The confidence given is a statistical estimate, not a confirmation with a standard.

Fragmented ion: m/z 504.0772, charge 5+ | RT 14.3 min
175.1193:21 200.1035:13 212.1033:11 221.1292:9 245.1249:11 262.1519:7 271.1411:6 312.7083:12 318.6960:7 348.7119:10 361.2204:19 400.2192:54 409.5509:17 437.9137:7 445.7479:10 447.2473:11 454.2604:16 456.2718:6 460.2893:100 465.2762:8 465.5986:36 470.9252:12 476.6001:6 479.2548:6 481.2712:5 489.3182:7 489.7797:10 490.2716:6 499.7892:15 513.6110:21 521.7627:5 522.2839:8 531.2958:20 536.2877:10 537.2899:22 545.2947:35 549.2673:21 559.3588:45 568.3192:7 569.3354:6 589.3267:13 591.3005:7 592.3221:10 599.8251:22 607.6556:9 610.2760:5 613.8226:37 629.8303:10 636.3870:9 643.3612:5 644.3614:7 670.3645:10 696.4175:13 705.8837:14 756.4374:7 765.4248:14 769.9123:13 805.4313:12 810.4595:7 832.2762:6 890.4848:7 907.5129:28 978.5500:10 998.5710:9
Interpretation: [Dimethyl]-KPVK[Dimethyl]DFASC[Carbamidomethyl]HLAQAPNHVVVSR
Match confidence: 0.75
Next best: K[Dimethyl]PVK[Dimethyl]DFASC[Carbamidomethyl]HLAQAPNHVVVSR (0.15)
Observed mass: 2515.350 Da
Marked peaks, assuming the first:
175.1193 21 y1
200.1035 13 internal AQ
212.1033 11 internal PN
221.1292 9 ?
245.1249 11 y2-NH3
262.1519 7 y2
271.1411 6 internal AQA
312.7083 12 b5²⁺
318.6960 7 ?
348.7119 10 y6²⁺
361.2204 19 y3
400.2192 54 ?
409.5509 17 b10³⁺
437.9137 7 ?
445.7479 10 y8-NH3²⁺
447.2473 11 b11³⁺
454.2604 16 y8²⁺
456.2718 6 b8-H2O²⁺
460.2893 100 y4
465.2762 8 b8²⁺
465.5986 36 ?
470.9252 12 b12³⁺
476.6001 6 y13³⁺
479.2548 6 ?
481.2712 5 ?
489.3182 7 ?
489.7797 10 y9²⁺
490.2716 6 ?
499.7892 15 ?
513.6110 21 b13³⁺
521.7627 5 ?
522.2839 8 ?
531.2958 20 ?
536.2877 10 b9-H2O²⁺
537.2899 22 b14³⁺
545.2947 35 b9²⁺
549.2673 21 ?
559.3588 45 y5
568.3192 7 ?
569.3354 6 ?
589.3267 13 y11²⁺
591.3005 7 ?
592.3221 10 ?
599.8251 22 ?
607.6556 9 b16³⁺
610.2760 5 ?
613.8226 37 b10²⁺
629.8303 10 ?
636.3870 9 ?
643.3612 5 ?
644.3614 7 ?
670.3645 10 b11²⁺
696.4175 13 y6
705.8837 14 b12²⁺
756.4374 7 ?
765.4248 14 ?
769.9123 13 b13²⁺
805.4313 12 b14²⁺
810.4595 7 y7
832.2762 6 ?
890.4848 7 y8-NH3
907.5129 28 y8
978.5500 10 y9
998.5710 9 ?

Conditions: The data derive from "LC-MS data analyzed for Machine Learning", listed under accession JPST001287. The sample under study is from Mus musculus. Experimental condition: strain: C57BL/6; material: liver; health: healthy adult male; extract: tryptic and Lys-C peptides; mix: light and heavy dimethyl-labelled liver digest 1:1. Protein cleavage by trypsin. The data come from Q Exactive.